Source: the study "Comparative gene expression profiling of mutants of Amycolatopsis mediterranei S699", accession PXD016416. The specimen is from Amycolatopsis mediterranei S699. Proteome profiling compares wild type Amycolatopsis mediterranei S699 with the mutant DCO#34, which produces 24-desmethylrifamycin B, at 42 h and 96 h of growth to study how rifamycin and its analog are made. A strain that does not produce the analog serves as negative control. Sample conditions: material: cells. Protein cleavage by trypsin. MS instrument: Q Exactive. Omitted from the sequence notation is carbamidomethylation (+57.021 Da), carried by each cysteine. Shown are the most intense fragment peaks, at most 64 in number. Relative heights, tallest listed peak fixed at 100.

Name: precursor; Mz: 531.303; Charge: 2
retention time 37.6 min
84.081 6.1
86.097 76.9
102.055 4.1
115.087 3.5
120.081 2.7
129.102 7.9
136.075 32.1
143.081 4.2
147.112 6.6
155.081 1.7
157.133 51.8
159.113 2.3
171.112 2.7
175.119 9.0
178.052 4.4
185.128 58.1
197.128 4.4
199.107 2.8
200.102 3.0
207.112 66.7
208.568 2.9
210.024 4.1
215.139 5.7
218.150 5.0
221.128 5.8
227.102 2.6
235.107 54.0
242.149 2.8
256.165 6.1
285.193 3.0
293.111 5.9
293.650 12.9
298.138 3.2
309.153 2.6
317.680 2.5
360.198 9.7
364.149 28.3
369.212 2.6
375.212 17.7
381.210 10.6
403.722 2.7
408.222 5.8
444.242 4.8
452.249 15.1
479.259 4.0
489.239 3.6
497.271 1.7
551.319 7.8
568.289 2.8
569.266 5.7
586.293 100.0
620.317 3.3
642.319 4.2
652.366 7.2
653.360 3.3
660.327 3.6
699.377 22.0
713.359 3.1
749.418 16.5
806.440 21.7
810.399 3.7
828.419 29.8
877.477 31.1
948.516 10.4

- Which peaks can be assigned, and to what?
  * 147.112 = y1 +K
* 218.150 = y2 +A
* 381.210 = y3 +Y
* 452.249 = y4 +A
* 551.319 = y5 +V
* 652.366 = y6 +T
* 749.418 = y7 +P
* 375.212 = y7²⁺
* 806.440 = y8 +G
* 403.722 = y8²⁺
* 877.477 = y9 +A
* 948.516 = y10 +A
* 185.128 = b2 +LA
* 256.165 = b3 +A
* 129.102 = y1-H2O
* 317.680 = y6-H2O²⁺
* 157.133 = a2
* 115.087 = AA-CO internal
* 143.081 = AA internal
* 155.081 = GP internal
* 171.112 = VA internal
* 199.107 = PT internal
* 200.102 = AAG internal
* 369.212 = PTVA internal
* 84.081 = immonium K-NH3
* 86.097 = immonium L/I
* 136.075 = immonium Y

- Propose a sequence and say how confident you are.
  LAAGPTVAYAK (almost certain, 99%)
Probably mixed in: AYELPEANR (2+), giving y1 175.119, b2 235.107, y3 360.198, b3 364.149, y4 489.239, y5 586.293, y6 699.377, y7 828.419